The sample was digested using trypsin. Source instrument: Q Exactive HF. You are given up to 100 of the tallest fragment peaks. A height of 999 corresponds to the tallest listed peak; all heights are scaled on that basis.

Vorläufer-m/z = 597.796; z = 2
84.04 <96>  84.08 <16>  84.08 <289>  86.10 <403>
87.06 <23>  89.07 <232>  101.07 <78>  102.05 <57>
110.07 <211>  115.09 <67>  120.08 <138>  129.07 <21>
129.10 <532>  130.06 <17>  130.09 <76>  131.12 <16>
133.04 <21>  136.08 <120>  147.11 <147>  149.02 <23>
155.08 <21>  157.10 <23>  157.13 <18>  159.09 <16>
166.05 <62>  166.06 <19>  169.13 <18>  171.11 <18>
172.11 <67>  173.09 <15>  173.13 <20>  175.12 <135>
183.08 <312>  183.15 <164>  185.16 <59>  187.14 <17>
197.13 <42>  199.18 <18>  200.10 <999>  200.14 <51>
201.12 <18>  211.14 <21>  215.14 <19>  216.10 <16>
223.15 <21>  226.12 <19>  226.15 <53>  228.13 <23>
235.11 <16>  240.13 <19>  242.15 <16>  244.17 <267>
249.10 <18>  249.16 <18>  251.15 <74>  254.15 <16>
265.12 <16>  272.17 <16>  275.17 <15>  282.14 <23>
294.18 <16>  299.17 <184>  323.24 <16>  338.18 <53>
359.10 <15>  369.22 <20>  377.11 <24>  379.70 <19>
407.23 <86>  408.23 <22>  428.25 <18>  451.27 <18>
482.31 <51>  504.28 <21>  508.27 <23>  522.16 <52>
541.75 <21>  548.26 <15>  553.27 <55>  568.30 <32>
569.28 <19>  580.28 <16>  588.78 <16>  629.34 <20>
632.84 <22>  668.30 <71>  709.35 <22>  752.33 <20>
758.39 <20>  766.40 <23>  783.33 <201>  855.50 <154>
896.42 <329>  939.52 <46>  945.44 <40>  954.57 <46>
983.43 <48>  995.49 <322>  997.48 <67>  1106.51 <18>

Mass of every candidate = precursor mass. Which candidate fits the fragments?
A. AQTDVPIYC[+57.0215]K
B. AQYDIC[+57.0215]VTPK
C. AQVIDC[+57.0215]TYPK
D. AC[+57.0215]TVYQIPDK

Candidate C, AQVIDC[+57.0215]TYPK.

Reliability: confident, 99%
Ions assigned:
y1+	147.11
y2+	244.17
y3+	407.23
y4+	508.27
y5+	668.30
y6+	783.33
y7+	896.42
y8+	995.49
b2+	200.10
b3+	299.17
y1-H2O+	129.10
y1-NH3+	130.09
y2-H2O+	226.15
y9-NH3+	1106.51
y9-H2O++	553.27
b2-NH3+	183.08
b3-NH3+	282.14
a2+	172.11
precursor-H2O++	588.78
internal QV-CO	200.14
internal QV	228.13
internal TY	265.12
internal DC[+57.0215]T-H2O	359.10
internal DC[+57.0215]T	377.11
imm Q-NH3	84.04
imm K-NH3	84.08
imm L/I	86.10
imm Q	101.07
imm C(cam)	133.04
imm Y	136.08